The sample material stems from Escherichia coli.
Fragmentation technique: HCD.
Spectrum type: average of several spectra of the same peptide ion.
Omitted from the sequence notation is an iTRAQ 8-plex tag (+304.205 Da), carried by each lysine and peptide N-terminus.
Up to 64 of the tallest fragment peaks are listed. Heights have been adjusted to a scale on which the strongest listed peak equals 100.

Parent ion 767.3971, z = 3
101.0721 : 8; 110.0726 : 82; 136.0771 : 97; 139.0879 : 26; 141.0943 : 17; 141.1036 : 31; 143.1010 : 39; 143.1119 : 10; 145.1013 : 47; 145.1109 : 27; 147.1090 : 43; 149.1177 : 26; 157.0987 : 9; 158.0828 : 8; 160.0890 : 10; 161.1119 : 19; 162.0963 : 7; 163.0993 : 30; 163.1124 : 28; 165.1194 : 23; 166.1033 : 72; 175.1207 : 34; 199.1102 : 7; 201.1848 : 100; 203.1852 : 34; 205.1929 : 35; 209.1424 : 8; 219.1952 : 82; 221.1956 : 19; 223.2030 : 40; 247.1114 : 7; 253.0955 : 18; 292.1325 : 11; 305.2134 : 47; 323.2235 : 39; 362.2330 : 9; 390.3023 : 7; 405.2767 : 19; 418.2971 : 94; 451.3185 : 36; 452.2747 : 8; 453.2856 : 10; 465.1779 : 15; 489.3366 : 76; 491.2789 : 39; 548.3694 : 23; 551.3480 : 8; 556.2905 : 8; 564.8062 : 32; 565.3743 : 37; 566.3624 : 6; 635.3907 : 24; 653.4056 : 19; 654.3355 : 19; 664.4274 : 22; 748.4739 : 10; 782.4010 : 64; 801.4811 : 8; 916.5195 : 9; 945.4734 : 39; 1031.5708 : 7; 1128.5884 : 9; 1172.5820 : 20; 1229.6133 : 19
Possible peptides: {"GEYQYLNPN[Deamidated]DHVNK": "99%"}
Share of listed intensity explained: 33%; Order not fixed by the main ion series: L6-N7
Fragment ions:
mz,ion
451.3185,y1
565.3743,y2
664.4274,y3
801.4811,y4
916.5195,y5
1031.5708,y6
1128.5884,y7
564.8062,y7^2+
362.2330,b1
491.2789,b2
654.3355,b3
782.4010,b4
945.4734,b5
1172.5820,b7
556.2905,y7-17^2+
465.1779,internal PN[Deamidated]DH
101.0721,Q immonium
110.0726,H immonium
136.0771,Y immonium
305.2134,whole tag